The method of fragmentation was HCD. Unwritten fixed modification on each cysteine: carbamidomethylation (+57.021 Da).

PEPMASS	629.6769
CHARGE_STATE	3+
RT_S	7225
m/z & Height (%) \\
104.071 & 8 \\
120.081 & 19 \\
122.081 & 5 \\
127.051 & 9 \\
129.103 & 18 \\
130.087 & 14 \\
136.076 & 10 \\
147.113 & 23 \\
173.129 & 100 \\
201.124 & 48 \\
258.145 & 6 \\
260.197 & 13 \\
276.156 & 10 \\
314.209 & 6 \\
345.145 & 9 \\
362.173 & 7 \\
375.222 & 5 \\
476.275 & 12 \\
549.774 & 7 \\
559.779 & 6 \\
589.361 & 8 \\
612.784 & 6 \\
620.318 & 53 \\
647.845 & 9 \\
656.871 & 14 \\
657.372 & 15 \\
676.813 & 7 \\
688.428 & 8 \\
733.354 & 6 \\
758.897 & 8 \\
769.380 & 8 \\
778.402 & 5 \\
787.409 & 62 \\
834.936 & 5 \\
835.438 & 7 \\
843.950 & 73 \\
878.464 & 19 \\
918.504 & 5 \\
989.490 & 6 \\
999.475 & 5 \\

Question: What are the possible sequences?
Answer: SLLGTREPDTEVITVEK (confidence 99%)

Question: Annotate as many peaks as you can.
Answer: 129.103 [y(1)-H2O], 130.087 [y(1)-NH3], 147.113 [y(1)], 173.129 [a(2)], 201.124 [b(2)], 258.145 [y(2)-H2O], 276.156 [y(2)], 314.209 [b(3)], 375.222 [y(3)], 476.275 [y(4)], 589.361 [y(5)], 688.428 [y(6)], 758.897 [y(13)^2], 778.402 [y(14)-H2O^2], 787.409 [y(14)^2], 834.936 [y(15)-H2O^2], 835.438 [y(15)-NH3^2], 843.950 [y(15)^2], 918.504 [y(8)]

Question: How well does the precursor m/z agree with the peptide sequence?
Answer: Against the calculated m/z of 629.6738, the error is +4.9 ppm.

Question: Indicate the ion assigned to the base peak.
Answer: m/z 173.129 is a(2): the first 2 residues (SL), charge 1+, minus CO.

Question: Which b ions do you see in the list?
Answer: b2 and b3.

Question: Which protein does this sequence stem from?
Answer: Bcl-2-like protein 13 (BCL2L13, Q9BXK5), residues 353 to 369.